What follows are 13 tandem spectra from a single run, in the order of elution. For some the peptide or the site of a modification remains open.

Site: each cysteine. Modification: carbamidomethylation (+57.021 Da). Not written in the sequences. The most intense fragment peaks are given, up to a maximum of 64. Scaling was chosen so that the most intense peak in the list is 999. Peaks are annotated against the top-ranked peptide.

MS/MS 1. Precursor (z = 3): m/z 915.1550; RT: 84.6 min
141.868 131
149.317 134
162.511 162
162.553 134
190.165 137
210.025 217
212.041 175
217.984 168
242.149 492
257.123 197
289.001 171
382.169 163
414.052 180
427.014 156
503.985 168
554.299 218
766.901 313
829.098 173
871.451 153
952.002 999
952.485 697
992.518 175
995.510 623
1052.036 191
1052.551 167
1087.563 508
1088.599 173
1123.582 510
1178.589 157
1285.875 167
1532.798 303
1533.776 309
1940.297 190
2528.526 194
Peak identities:
mz,ion
992.518,y8
1532.798,y14
766.901,y14^2+
952.002,y18^2+
995.510,y19^2+
1052.036,y20^2+
1087.563,y21^2+
242.149,b2
1178.589,y23-NH3^2+
Sequences that fit:
* LQQQAALSPTTAPAVSSVSKQETIMR at M+1 0.60
Measured neutral mass: 2742.443 Da (M+1 peak)

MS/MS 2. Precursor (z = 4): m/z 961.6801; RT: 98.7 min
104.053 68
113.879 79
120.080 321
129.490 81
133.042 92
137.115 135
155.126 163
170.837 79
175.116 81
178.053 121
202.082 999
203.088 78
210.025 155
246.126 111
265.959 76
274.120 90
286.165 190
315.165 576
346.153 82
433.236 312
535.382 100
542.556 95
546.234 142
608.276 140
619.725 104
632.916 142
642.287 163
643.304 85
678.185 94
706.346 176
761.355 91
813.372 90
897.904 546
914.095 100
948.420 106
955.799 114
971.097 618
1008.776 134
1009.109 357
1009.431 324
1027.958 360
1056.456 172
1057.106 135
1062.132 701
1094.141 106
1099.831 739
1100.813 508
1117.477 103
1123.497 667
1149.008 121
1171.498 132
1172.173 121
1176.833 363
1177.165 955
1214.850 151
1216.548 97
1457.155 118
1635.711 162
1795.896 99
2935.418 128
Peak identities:
mz,ion
175.116,y1
897.904,y15^2+
971.097,y25^3+
1008.776,y26^3+
1062.132,y27^3+
1099.831,y28^3+
1123.497,y29^3+
1176.833,y30^3+
202.082,b2
315.165,b3
546.234,b5
642.287,b6-NH3
246.126,internal LC-CO
274.120,internal LC
120.080,imm(F)
133.042,imm(C(cam))
1009.109,y26^3+ isotope
1177.165,y30^3+ isotope
Sequences that fit:
* SNLCALCIGDEQGENKCVPNSNERYYGYTGAFR at M+1 0.85
Formula: C161H244N48O56S3
Explained intensity: 57%
Cleavages seen: 9 of 32
Protein: Lactotransferrin (LTF, P02788)
Protein positions: 520-552
Measured neutral mass: 3842.691 Da (M+1 peak)

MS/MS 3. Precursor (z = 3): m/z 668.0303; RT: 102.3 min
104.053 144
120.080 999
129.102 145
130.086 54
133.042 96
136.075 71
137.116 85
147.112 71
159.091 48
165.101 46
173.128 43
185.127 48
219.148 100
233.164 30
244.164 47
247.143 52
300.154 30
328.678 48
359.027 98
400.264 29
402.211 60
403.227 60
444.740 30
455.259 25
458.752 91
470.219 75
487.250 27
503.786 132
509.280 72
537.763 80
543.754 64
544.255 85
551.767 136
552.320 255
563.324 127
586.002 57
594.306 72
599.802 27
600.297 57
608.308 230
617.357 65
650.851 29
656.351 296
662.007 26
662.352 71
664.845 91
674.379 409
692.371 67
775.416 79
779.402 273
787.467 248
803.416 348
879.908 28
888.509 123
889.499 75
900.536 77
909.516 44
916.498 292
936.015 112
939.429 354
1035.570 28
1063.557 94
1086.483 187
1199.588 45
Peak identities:
mz,ion
147.112,y1
403.227,y4
617.357,y6
674.379,y7
787.467,y8
586.002,y17^3+
936.015,y18^2+
487.250,b9^2+
551.767,b10^2+
608.308,b11^2+
664.845,b12^2+
129.102,y1-H2O
130.086,y1-NH3
662.352,prec-NH3^3+
300.154,internal LGE
104.053,imm(M)
Sequences that fit:
* MN[Deamidated]GRKQSLGELIGTLNAAK 0.75
* MNGRKQ[Deamidated]SLGELIGTLNAAK 0.15
The peaks do not settle the modification site.
Protein: Triosephosphate isomerase (TPI1, P60174)
Protein positions: 15-33
Measured neutral mass: 2001.069 Da

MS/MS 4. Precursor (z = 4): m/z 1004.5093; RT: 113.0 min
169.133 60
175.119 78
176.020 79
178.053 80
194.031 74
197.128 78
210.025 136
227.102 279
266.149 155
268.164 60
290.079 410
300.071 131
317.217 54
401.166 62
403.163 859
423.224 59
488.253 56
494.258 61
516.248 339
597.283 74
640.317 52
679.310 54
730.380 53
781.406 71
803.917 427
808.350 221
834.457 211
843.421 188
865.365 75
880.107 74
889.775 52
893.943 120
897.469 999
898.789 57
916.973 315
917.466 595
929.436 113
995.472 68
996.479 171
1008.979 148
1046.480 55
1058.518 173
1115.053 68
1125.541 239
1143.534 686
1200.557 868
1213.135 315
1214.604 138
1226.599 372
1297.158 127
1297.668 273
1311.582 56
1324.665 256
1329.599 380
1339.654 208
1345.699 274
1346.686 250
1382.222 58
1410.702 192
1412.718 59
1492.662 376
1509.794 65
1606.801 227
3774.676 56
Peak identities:
mz,ion
175.119,y1
730.380,y14^2+
843.421,y16^2+
893.943,y17^2+
1008.979,y19^2+
1058.518,y20^2+
1115.053,y21^2+
1213.135,y23^2+
1297.158,y25^2+
1345.699,y26^2+
897.469,y26^3+
929.436,b9
1324.665,b13
266.149,internal APP
268.164,internal APV
1297.668,y25^2+ isotope
Sequences that fit:
* SSGPWNKTAPVQAPPAPVIVTETPEPAMTSGVYRPPGAR at M+1 0.85
Formula: C179H281N49O54S
Explained intensity: 26%
Cleavages seen: 11 of 38
Protein: Protein CDV3 homolog (CDV3, Q9UKY7)
Protein positions: 137-175
Measured neutral mass: 4014.008 Da (M+1 peak)

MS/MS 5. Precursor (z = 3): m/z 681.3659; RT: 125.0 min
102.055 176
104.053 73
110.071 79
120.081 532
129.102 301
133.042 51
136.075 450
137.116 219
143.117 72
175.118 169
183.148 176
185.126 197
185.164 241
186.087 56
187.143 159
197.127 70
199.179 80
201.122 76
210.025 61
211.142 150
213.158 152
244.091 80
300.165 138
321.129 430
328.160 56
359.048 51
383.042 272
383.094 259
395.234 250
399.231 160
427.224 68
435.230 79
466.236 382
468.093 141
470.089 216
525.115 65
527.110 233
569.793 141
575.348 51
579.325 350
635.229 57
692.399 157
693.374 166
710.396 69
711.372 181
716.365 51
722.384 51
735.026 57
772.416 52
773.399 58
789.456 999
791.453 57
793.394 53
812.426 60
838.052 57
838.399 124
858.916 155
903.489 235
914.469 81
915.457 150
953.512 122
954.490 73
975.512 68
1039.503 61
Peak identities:
mz,ion
175.118,y1
466.236,y3
579.325,y4
692.399,y5
789.456,y6
395.234,y6^2+
903.489,y7
722.384,y12^2+
914.469,y18^2+
328.160,b5
427.224,b6
711.372,b10
953.512,b12
772.416,y6-NH3
693.374,b10-H2O
129.102,a2
300.165,a5
399.231,a6
102.055,imm(E)
136.075,imm(Y)
Sequences that fit:
* VGGGGVGGGLLENANPLIYQR at M+1 0.90
Formula: C89H145N27O28
Explained intensity: 45%
Cleavages seen: 12 of 20
Protein: Cytosolic iron-sulfur assembly component 2B (CIAO2B, Q9Y3D0)
Protein positions: 2-22
Measured neutral mass: 2041.076 Da (M+1 peak)

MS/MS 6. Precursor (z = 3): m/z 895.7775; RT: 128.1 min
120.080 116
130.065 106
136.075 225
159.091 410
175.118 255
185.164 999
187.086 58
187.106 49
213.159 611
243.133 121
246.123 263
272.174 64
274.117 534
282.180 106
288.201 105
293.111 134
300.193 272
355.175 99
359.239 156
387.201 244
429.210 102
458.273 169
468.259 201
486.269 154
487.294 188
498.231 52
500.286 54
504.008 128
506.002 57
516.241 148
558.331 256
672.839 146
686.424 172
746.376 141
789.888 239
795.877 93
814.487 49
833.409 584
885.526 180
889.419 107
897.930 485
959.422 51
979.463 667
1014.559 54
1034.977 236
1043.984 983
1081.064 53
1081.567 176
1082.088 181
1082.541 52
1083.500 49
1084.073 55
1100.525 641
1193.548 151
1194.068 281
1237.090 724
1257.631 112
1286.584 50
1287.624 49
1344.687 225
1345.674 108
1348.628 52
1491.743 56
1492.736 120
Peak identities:
mz,ion
175.118,y1
288.201,y2
359.239,y3
487.294,y4
558.331,y5
686.424,y6
814.487,y7
885.526,y8
1014.559,y9
1257.631,y11
1344.687,y12
672.839,y12^2+
1491.743,y13
746.376,y13^2+
789.888,y14^2+
833.409,y15^2+
897.930,y16^2+
979.463,y17^2+
1043.984,y18^2+
1100.525,y19^2+
1193.548,y20^2+
1237.090,y21^2+
213.159,b2
300.193,b3
486.269,b4
889.419,y16-NH3^2+
1034.977,y18-H2O^2+
282.180,b3-H2O
468.259,b4-H2O
185.164,a2
458.273,a4
187.106,internal VS
243.133,internal LE
246.123,internal SW-CO
274.117,internal SW
293.111,internal EY
387.201,internal SWL
429.210,internal WLE
516.241,internal SWLE
120.080,imm(F)
136.075,imm(Y)
159.091,imm(W)
Sequences that fit:
* IVSWLEYESSFSNEEAQKAQALR 0.99
Formula: C119H181N31O40
Explained intensity: 86%
Cleavages seen: 20 of 22
Protein: Peptidyl-prolyl cis-trans isomerase FKBP4 (FKBP4, Q02790)
Protein positions: 296-318
Measured neutral mass: 2684.311 Da

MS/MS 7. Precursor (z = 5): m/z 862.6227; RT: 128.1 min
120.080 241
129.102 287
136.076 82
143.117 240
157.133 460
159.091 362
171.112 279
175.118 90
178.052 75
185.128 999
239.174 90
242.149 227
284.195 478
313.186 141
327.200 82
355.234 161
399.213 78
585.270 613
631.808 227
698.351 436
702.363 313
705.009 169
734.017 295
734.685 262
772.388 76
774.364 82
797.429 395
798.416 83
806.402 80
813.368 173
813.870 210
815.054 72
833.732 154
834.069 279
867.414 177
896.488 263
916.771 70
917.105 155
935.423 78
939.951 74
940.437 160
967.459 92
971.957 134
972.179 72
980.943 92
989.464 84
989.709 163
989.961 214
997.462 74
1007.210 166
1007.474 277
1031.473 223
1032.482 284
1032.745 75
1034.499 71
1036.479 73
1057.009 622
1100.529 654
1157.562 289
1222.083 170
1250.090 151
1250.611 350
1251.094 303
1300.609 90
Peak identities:
mz,ion
175.118,y1
585.270,y5
698.351,y6
797.429,y7
399.213,y7^2+
896.488,y8
1057.009,y19^2+
705.009,y19^3+
1100.529,y20^2+
734.017,y20^3+
1250.090,y23^2+
833.732,y23^3+
1300.609,y24^2+
867.414,y24^3+
997.462,y28^3+
185.128,b2
284.195,b3
355.234,b4
989.961,b19-H2O^2+
157.133,a2
143.117,internal AV-CO
171.112,internal AV
242.149,internal AVA
313.186,internal AVAA
120.080,imm(F)
136.076,imm(Y)
159.091,imm(W)
834.069,y23^3+ isotope
Sequences that fit:
* IAVAAQNCYKVTN[Deamidated]GAFTGEISPGMIKDCGATWVVLGHSER 0.70
* IAVAAQN[Deamidated]CYKVTNGAFTGEISPGMIKDCGATWVVLGHSER 0.10
* IAVAAQ[Deamidated]NCYKVTNGAFTGEISPGMIKDCGATWVVLGHSER 0.05
The peaks do not settle the modification site.
Protein: Triosephosphate isomerase (TPI1, P60174)
Protein positions: 60-99
Measured neutral mass: 4308.077 Da

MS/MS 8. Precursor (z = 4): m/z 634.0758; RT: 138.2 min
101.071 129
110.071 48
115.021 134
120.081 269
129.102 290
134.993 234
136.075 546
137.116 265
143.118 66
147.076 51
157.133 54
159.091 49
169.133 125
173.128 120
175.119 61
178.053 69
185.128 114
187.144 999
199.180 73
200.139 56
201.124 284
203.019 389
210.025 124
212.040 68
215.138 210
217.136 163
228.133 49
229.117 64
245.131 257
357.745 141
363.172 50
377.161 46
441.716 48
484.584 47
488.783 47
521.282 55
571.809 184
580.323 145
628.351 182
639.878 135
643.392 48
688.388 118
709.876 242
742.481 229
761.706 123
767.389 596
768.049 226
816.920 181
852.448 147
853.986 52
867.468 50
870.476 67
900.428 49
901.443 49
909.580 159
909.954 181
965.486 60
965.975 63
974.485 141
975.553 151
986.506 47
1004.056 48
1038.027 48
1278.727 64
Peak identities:
mz,ion
175.119,y1
521.282,y7^2+
571.809,y8^2+
628.351,y9^2+
709.876,y10^2+
767.389,y11^2+
816.920,y12^2+
852.448,y13^2+
909.954,y14^2+
1038.027,y16^2+
215.138,b2
900.428,b8
901.443,y14-NH3^2+
965.486,y15-NH3^2+
441.716,b8-H2O^2+
187.144,a2
580.323,internal FLYR
101.071,imm(Q)
120.081,imm(F)
136.075,imm(Y)
159.091,imm(W)
Sequences that fit:
* TIENKQDAVDYLTWTFLYRR at M+1 0.60
* TIENKQ[Deamidated]DAVDYLTWTFLYRR 0.20
* TIEN[Deamidated]KQDAVDYLTWTFLYRR 0.10
Protein: U5 small nuclear ribonucleoprotein 200 kDa helicase (SNRNP200, O75643)
Protein positions: 1744-1763
Measured neutral mass: 2532.274 Da (M+1 peak)

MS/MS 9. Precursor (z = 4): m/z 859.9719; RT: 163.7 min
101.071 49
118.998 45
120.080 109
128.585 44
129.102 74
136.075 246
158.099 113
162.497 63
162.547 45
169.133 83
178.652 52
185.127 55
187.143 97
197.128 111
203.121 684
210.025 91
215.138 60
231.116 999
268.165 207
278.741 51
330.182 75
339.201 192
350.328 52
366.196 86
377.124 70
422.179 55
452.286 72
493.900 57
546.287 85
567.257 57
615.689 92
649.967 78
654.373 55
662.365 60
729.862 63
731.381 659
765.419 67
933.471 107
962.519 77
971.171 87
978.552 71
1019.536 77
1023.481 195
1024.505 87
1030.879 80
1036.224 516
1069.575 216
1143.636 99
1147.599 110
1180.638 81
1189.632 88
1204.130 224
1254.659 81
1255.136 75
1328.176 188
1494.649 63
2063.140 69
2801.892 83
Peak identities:
mz,ion
422.179,y3
731.381,y6
366.196,y6^2+
1023.481,y8
729.862,y12^2+
1204.130,y20^2+
1254.659,y21^2+
1328.176,y22^2+
1036.224,y27^3+
231.116,b2
330.182,b3
203.121,a2
169.133,internal VP-CO
185.127,internal AL
197.128,internal VP
268.165,internal PVA
339.201,internal PIQ
452.286,internal PVAAL
101.071,imm(Q)
120.080,imm(F)
136.075,imm(Y)
Sequences that fit:
* MVVPVAALFTPLKERPDLPPIQYEPVLCSR at M+1 0.90
Formula: C158H255N39O42S2
Explained intensity: 63%
Cleavages seen: 9 of 29
Protein: Protein transport protein Sec23A (SEC23A, Q15436)
Protein positions: 34-63
Measured neutral mass: 3435.858 Da (M+1 peak)

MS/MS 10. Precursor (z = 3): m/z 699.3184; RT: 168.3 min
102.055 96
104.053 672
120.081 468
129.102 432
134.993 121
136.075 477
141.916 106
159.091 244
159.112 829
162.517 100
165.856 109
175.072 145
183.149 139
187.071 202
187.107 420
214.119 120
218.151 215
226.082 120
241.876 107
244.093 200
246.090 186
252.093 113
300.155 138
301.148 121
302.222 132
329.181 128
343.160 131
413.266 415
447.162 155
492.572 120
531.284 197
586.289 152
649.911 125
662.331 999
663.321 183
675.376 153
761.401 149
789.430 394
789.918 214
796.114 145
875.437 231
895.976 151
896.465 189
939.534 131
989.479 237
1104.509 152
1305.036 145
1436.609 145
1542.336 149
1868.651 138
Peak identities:
mz,ion
218.151,y2
531.284,y5
662.331,y6
761.401,y7
875.437,y8
989.479,y9
187.107,b2
301.148,b3
129.102,y1-H2O
329.181,y3-NH3
159.112,a2
343.160,internal VNE
102.055,imm(E)
104.053,imm(M)
159.091,imm(W)
Sequences that fit:
* SVNEVMEWMNNVMNAQAK at M+1 0.90
Formula: C87H139N25O29S3
Explained intensity: 45%
Cleavages seen: 8 of 17
Protein: Heat shock protein 105 kDa (HSPH1, Q92598)
Protein positions: 754-771
Measured neutral mass: 2094.933 Da (M+1 peak)

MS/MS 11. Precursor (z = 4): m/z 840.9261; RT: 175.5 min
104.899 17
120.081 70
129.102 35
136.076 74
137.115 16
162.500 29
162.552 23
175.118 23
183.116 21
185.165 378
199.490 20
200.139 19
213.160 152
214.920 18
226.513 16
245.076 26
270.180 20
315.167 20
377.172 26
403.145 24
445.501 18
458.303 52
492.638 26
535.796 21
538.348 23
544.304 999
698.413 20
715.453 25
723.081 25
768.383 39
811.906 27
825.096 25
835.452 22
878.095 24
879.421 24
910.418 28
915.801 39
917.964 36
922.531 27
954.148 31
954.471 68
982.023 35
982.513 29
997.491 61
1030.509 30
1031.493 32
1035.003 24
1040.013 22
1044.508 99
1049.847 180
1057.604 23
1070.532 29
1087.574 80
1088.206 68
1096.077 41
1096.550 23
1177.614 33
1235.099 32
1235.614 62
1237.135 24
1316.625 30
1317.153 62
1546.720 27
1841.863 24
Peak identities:
mz,ion
175.118,y1
458.303,y4
544.304,y9^2+
917.964,y15^2+
982.023,y16^2+
1096.077,y18^2+
1177.614,y19^2+
878.095,y21^3+
915.801,y22^3+
954.148,y23^3+
1049.847,y26^3+
213.160,b2
270.180,b3
535.796,y9-NH3^2+
1087.574,y18-NH3^2+
1070.532,b18-H2O^2+
185.165,a2
245.076,internal ED
403.145,internal GTED
120.081,imm(F)
136.076,imm(Y)
Sequences that fit:
* VLGTEDLYDYIDKYNIELDPRFNDILGR at M+1 0.90
Formula: C152H231N37O49
Explained intensity: 64%
Cleavages seen: 12 of 27
Protein: Casein kinase II subunit alpha (CSNK2A1, P68400)
Protein positions: 248-275
Measured neutral mass: 3359.675 Da (M+1 peak)

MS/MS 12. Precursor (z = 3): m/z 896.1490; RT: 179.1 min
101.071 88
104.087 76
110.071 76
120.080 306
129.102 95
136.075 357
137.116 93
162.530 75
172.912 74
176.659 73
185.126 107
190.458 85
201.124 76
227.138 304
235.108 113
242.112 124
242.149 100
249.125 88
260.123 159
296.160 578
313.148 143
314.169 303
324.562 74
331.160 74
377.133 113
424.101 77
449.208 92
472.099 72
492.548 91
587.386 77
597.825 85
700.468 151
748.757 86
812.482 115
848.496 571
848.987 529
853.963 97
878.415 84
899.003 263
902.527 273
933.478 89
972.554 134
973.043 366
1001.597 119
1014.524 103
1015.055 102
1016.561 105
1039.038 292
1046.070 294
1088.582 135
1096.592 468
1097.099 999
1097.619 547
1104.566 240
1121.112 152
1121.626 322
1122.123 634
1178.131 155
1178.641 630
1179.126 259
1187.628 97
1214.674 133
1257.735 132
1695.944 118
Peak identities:
mz,ion
587.386,y5
700.468,y6
902.527,y8
1001.597,y9
1257.735,y11
1695.944,y15
848.496,y15^2+
899.003,y16^2+
972.554,y17^2+
1046.070,y18^2+
1096.592,y19^2+
1178.131,y20^2+
260.123,b3
331.160,b4
242.112,b3-H2O
313.148,b4-H2O
101.071,imm(Q)
120.080,imm(F)
136.075,imm(Y)
1097.099,y19^2+ isotope
1178.641,y20^2+ isotope
Sequences that fit:
* TGTAYTFFTPNNIKQVSDLISVLR at M+1 0.90
Formula: C122H193N31O37
Explained intensity: 43%
Cleavages seen: 12 of 23
Protein: Probable ATP-dependent RNA helicase DDX5 (DDX5, P17844)
Protein positions: 438-461
Measured neutral mass: 2685.425 Da (M+1 peak)

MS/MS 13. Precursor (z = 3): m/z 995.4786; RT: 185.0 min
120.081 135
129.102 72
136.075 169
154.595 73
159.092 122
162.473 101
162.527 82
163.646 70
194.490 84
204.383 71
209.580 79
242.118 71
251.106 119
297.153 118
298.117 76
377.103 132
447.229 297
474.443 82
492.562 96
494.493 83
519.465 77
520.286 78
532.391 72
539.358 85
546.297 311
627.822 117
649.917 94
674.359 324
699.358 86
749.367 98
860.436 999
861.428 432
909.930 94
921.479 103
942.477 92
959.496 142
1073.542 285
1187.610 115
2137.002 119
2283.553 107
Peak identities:
mz,ion
447.229,y4
546.297,y5
674.359,y6
860.436,y7
959.496,y8
1073.542,y9
749.367,b7
942.477,y8-NH3
297.153,internal PAQ
120.081,imm(F)
136.075,imm(Y)
159.092,imm(W)
Sequences that fit:
* GFTPAQFQAALDEYEELNVWQVNASR at M+1 0.90
Formula: C134H195N35O43
Explained intensity: 52%
Cleavages seen: 7 of 25
Protein: DNA replication licensing factor MCM7 (MCM7, P33993)
Protein positions: 688-713
Measured neutral mass: 2983.414 Da (M+1 peak)

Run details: The sample comes from Homo sapiens. The enzyme used for digestion was trypsin. Fragmentation | HCD.